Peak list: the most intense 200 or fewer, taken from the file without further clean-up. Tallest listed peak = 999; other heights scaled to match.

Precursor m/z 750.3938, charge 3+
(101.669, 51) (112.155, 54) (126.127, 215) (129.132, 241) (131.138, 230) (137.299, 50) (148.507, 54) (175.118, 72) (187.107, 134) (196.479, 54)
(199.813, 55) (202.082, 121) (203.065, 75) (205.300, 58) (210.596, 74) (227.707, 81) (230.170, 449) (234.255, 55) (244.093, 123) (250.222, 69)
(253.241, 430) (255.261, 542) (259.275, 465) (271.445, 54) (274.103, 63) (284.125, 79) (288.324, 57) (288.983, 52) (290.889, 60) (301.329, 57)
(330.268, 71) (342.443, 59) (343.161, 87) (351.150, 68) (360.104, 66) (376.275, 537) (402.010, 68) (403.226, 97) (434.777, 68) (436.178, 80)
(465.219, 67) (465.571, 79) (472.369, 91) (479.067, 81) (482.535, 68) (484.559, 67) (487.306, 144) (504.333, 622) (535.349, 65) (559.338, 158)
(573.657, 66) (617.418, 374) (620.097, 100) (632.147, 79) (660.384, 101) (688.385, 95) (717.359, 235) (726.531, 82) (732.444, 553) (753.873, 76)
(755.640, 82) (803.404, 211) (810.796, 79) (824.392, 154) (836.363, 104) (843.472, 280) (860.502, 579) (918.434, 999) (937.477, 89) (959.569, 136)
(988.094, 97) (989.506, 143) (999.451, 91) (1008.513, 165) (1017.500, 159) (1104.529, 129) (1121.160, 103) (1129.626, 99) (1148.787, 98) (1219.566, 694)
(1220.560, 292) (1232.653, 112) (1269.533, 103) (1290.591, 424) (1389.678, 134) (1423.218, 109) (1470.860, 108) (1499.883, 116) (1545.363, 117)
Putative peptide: SNK(tmt)EDDVSDAVQDIQK(tmt), 99%
Mass error: +0.3 ppm; Bonds covered: 14 of 15; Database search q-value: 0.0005; From protein: Uncharacterized protein (MGAL_10B004155, A0A8B6H9Y8); Position in protein: 115-130; Neutral mass: 2248.160 Da; Stretches of unproven order: S1-N2
Labelled peaks:
126.13 reporter ion
129.13 reporter ion
131.14 reporter ion
187.11 internal VS
202.08 b2
203.07 internal SD
230.17 whole tag
244.09 internal QD
274.10 internal SDA
343.16 internal VQD
360.10 internal EDD
376.28 y1
487.31 y2-NH3
504.33 y2
559.34 b3
617.42 y3
660.38 a4
688.39 b4
717.36 internal K(tmt)EDD
732.44 y4
803.40 b5
843.47 y5-NH3
860.50 y5
918.43 b6
959.57 y6
989.51 a7
1017.50 b7
1104.53 b8
1219.57 b9
1220.56 b9 isotope
1232.65 y9
1290.59 b10
1389.68 b11

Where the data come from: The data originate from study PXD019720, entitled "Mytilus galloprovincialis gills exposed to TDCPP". Origin (species): Mytilus galloprovincialis. Sample details: run type: fraction series; material: gills; mixed conditions: control, solvent control (acetone) and TDCPP 10 µg/L at 7 and 28 days; extract: high pH reversed-phase peptide fraction; fraction: fraction 1. The sample was digested using trypsin. Acquisition instrument: LTQ Orbitrap Elite.